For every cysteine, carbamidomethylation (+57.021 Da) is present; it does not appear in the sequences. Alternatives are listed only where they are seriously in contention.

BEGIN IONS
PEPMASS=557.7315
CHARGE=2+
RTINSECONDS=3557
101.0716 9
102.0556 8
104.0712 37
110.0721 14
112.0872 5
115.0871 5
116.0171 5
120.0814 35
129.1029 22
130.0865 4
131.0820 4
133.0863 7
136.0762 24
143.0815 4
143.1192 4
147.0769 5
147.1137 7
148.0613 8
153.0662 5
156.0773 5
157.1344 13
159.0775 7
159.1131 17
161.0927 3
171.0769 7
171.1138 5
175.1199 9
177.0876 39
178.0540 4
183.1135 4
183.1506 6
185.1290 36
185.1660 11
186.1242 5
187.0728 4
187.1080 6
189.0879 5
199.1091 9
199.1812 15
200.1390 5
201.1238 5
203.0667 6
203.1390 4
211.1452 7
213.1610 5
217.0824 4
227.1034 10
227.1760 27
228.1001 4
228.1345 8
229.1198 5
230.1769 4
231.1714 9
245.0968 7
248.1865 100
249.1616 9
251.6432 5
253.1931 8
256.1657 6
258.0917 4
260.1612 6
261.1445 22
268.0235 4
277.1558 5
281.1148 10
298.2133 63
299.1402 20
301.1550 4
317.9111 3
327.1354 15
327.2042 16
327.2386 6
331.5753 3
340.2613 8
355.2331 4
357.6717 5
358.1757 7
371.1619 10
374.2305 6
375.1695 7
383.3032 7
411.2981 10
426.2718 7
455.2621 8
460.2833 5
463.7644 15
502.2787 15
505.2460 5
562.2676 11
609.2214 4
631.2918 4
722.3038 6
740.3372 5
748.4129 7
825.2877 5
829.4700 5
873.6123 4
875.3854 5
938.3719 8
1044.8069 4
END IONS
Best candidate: LPM[+15.9949]FGCTDSA 70% / anything else 30%
Observed mass: 1113.448 Da
Annotated peaks: imm. F 120.0814; y2-H2O 159.0775; y2 177.0876; a2 183.1506; b2 211.1452; b3 358.1757; b4 505.2460; b5 562.2676; b6 722.3038; b8 938.3719

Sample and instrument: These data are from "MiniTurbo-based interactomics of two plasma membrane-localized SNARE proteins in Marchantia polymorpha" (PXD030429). The sample analysed here came from Marchantia polymorpha. The study sets up miniTurbo-based proximity biotin labelling in the liverwort Marchantia polymorpha, using the plasma membrane SNARE proteins MpSYP12A and MpSYP13B as baits. Streptavidin pulldowns are compared with a Myc co-immunoprecipitation approach to identify candidate interactors of each SNARE. Protease: trypsin. The spectra come from Q Exactive, and fragmentation was by HCD.